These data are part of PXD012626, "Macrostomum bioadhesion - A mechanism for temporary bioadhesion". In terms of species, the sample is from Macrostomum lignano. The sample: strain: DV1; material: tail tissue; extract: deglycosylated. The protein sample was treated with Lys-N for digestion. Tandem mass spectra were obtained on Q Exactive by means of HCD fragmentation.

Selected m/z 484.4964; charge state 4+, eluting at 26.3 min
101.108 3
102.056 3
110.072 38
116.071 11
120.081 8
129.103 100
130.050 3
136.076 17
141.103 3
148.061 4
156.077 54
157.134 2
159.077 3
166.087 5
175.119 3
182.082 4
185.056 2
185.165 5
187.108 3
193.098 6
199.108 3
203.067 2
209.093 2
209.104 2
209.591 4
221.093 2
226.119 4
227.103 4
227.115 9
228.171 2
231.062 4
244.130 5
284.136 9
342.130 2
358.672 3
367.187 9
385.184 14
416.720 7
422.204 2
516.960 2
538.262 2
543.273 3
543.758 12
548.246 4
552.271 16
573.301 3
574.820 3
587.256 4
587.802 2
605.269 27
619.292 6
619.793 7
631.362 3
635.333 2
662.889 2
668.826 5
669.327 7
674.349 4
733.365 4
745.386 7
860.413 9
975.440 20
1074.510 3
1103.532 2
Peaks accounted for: y1 156.077; y2 227.115; y3 284.136; y4 385.184; y4^2 193.098; y5 548.246; y6 605.269; y7 733.365; y7^2 367.187; y8^2 416.720; b2 244.130; b10 1103.532; b10^2 552.271; y2-H2O 209.104; y6-H2O 587.256; y7-NH3^2 358.672; b2-H2O 226.119; b2-NH3 227.103; b3-NH3 342.130; b10-NH3^2 543.758; a1 101.108; int(TG) 159.077; int(DD-CO) 203.067; int(GY) 221.093; int(VK) 228.171; int(DD) 231.062; imm(H) 110.072; imm(Y) 136.076
Ranking:
- KDDATSRLTDVKGYTGAH (prob. 99%)
PTMs: none; Chemical formula: C81H131N25O30; Error: +3.7 ppm; Matched intensity: 51%; Backbone bonds with an ion: 9 of 17; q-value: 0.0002; Observed mass: 1933.956 Da; Residues the ladder does not order: K1-D2, D3-D10